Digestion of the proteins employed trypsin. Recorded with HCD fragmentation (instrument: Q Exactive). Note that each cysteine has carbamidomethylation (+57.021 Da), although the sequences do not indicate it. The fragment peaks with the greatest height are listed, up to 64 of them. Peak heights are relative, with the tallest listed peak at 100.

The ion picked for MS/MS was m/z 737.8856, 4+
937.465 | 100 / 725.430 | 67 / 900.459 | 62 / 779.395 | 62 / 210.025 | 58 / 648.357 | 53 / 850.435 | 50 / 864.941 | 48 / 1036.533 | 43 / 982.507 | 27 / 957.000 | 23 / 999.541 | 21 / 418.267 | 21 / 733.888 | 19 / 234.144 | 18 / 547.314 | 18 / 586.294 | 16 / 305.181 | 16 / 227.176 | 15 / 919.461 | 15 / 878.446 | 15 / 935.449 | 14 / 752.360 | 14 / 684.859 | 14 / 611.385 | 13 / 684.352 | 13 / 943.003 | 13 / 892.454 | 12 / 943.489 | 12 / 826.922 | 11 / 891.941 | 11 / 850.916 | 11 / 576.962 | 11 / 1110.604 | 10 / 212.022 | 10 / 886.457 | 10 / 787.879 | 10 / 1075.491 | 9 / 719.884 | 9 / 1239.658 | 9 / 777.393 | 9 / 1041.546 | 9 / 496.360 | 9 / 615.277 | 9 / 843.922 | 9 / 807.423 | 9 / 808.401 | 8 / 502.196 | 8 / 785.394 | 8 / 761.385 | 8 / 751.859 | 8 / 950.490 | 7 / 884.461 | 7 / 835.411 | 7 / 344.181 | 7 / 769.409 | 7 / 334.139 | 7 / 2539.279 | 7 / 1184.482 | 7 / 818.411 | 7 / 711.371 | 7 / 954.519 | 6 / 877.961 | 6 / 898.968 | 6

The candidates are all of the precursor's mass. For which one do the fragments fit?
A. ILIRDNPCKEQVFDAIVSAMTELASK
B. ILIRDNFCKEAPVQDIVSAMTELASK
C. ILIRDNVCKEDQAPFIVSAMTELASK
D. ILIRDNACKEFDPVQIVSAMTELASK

Answer A: ILIRDNPCKEQVFDAIVSAMTELASK.

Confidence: 0.99
Explained peaks: 234.144: y2, 305.181: y3, 418.267: y4, 547.314: y5, 648.357: y6, 779.395: y7, 850.435: y8, 937.465: y9, 1036.533: y10, 227.176: b2, 496.360: b4, 611.385: b5, 725.430: b6, 982.507: b8, 1110.604: b9, 1239.658: b10, 684.352: b11++, 733.888: b12++, 807.423: b13++, 864.941: b14++, 576.962: b14+++, 900.459: b15++, 957.000: b16++, 761.385: y7-H2O, 919.461: y9-H2O, 891.941: b15-NH3++, 1041.546: b18-NH3++, 954.519: a8, 334.139: internal-FDA, 344.181: internal-TEL, 684.859: b11++ iso1